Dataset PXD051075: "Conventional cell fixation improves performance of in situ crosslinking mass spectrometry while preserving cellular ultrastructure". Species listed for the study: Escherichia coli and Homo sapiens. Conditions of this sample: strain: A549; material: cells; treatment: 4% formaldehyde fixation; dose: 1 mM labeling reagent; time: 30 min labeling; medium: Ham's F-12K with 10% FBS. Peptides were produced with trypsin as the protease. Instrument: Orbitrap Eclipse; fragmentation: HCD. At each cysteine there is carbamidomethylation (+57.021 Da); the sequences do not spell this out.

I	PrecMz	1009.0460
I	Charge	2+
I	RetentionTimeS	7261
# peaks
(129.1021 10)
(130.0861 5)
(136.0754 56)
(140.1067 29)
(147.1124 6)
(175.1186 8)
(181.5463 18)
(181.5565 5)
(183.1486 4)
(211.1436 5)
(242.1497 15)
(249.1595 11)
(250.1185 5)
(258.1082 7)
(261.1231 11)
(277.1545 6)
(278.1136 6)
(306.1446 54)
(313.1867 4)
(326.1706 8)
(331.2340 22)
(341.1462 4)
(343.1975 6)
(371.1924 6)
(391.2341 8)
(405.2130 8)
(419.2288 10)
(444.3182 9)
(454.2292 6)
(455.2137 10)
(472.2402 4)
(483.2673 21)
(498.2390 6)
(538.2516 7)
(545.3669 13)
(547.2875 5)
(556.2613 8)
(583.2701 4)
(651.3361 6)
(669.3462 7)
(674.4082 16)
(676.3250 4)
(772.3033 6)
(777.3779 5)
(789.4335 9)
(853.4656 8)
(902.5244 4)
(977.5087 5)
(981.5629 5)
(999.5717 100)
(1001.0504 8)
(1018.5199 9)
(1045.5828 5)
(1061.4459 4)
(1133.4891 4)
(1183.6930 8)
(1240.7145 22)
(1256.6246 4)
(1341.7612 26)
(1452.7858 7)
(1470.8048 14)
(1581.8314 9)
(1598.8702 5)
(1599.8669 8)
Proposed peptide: AAYLQETGK[Propionyl]PLDETLK[Propionyl]K
ID confidence: highly likely, 90%
Other candidates: none in contention
Modified residues: propionylation on K9 and propionylation on K16; Chemical formula: C91H149N21O30; Calculated monoisotopic mass: 2016.0779 Da; Precursor error: -0.2 ppm; Share of listed intensity explained: 75%; Bonds covered: 14 of 16; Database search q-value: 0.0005; Protein's organism: Homo sapiens; Precursor neutral mass: 2016.077 Da; Residues the ladder does not order: A1-Y3
Fragment matches:
129.1021 y1-H2O
130.0861 y1-NH3
136.0754 Imm-Y
147.1124 y1
183.1486 int(PL-CO)
211.1436 int(PL)
242.1497 int(LQ)
249.1595 int(YL-CO)
258.1082 int(QE)
277.1545 int(YL)
306.1446 b3
326.1706 int(PLD)
331.2340 y2
343.1975 int(TGK[Propionyl])
371.1924 int(LQE)
391.2341 a4
405.2130 int(YLQ)
419.2288 b4
444.3182 y3
455.2137 int(PLDE)
472.2402 int(LQET)
545.3669 y4
547.2875 b5
556.2613 int(PLDET)
669.3462 int(PLDETL)
674.4082 y5
676.3250 b6
777.3779 b7
789.4335 y6
902.5244 y7
981.5629 y8-H2O
999.5717 y8
1018.5199 b9
1183.6930 y9
1240.7145 y10
1341.7612 y11
1452.7858 y12-H2O
1470.8048 y12
1581.8314 y13-NH3
1598.8702 y13
1599.8669 y13 13C